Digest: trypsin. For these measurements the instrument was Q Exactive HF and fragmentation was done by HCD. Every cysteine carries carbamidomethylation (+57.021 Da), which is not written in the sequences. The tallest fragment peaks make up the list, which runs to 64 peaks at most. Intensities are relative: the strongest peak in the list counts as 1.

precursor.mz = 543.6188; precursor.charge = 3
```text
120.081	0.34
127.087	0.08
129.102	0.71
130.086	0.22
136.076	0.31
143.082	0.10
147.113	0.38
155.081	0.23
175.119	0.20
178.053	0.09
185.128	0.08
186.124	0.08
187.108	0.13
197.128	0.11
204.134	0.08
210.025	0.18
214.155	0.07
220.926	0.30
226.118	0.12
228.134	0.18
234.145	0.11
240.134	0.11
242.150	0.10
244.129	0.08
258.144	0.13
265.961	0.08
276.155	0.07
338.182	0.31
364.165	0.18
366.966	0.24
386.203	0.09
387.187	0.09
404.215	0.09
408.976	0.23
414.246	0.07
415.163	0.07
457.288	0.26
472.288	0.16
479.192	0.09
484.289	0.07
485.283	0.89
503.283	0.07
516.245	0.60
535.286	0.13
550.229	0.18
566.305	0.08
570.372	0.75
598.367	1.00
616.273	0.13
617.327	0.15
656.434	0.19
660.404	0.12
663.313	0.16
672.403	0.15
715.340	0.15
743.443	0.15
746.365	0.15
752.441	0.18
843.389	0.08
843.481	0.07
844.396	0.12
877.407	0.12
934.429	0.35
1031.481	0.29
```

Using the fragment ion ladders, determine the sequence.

Taking the precursor at m/z 543.6188 with its charge of 3+, we get a neutral mass of 1627.835 Da.

y ladder from the C-terminus, baseline water + proton = 19.018:
y1 147.113: +128.095 = K
y2 276.155: +129.042 = E
y3 404.215: +128.060 = Q
y4 503.283: +99.068 = V
y5 617.327: +114.044 = N
y6 746.365: +129.038 = E
y7 877.407: +131.042 = M
y8 934.429: +57.022 = G
y9 1031.481: +97.052 = P
Subtracting the last y ion from MH+: 597.36 = residues left unassigned

b series, reading in from the N-terminus, initial value a proton (1.007):
b? 414.246: +413.239 = residues left unassigned
b? 485.283: +71.037 = A
b? 598.367: +113.084 = L/I
b? 752.441: +154.074 = a gap consistent with G + P

These singly charged ions give only part of the sequence: {413.239}ALPGMENVQEK. L = Leu or Ile.

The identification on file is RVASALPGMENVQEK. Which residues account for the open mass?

413.239 Da is RVAS, whose residues add up to 413.239.
Calculated mass 1627.835 Da; observed 1627.835 Da.

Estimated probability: 0.99
Fragment annotation: 147.113 (y1), 276.155 (y2), 404.215 (y3), 503.283 (y4), 617.327 (y5), 746.365 (y6), 877.407 (y7), 934.429 (y8), 1031.481 (y9), 516.245 (y9++), 414.246 (b4), 485.283 (b5), 598.367 (b6), 752.441 (b8), 129.102 (y1-H2O), 130.086 (y1-NH3), 258.144 (y2-H2O), 386.203 (y3-H2O), 387.187 (y3-NH3), 120.081 (b2-NH3++), 457.288 (a5), 570.372 (a6), 127.087 (int PG-CO), 155.081 (int PG), 185.128 (int AL), 228.134 (int VQ), 415.163 (int PGME)